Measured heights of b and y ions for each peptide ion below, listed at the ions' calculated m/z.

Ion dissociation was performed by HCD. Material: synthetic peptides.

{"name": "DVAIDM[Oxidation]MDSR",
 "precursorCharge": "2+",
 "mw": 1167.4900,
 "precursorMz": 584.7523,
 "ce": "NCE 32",
 "msms": [[175.119, 13, "y1+"], [215.103, 92, "b2+"], [262.151, 43, "y2+"], [286.140, 60, "b3+"], [377.178, 8, "y3+"], [385.644, 5, "y6++"], [399.224, 2, "b4+"], [442.186, 5, "y7++"], [477.705, 5, "y8++"], [508.218, 14, "y4+"], [655.254, 26, "y5+"], [770.281, 100, "y6+"], [883.365, 39, "y7+"], [954.402, 51, "y8+"]]}

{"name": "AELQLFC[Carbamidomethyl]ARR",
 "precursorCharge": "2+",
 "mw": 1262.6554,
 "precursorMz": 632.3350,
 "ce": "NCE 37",
 "msms": [[175.119, 69, "y1+"], [201.087, 100, "b2+"], [314.171, 28, "b3+"], [355.182, 5, "y5++"], [402.257, 4, "y3+"], [411.724, 10, "y6++"], [442.230, 18, "b4+"], [475.753, 15, "y7++"], [532.295, 93, "y8++"], [555.314, 7, "b5+"], [562.288, 9, "y4+"], [596.816, 12, "y9++"], [709.356, 17, "y5+"], [822.440, 17, "y6+"], [950.499, 9, "y7+"], [1063.583, 3, "y8+"], [1089.551, 8, "b9+"]]}

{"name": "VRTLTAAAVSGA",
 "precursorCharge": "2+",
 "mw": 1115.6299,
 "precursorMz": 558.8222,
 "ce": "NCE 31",
 "msms": [[147.076, 26, "y2+"], [234.108, 45, "y3+"], [321.700, 3, "b6++"], [333.177, 5, "y4+"], [357.224, 21, "b3+"], [392.737, 19, "b8++"], [442.272, 2, "b9++"], [470.309, 2, "b4+"], [485.788, 9, "b10++"], [514.298, 1, "b11++"], [571.356, 3, "b5+"], [642.393, 10, "b6+"], [713.430, 36, "b7+"], [784.468, 100, "b8+"], [883.536, 57, "b9+"], [970.568, 12, "b10+"], [1027.589, 1, "b11+"]]}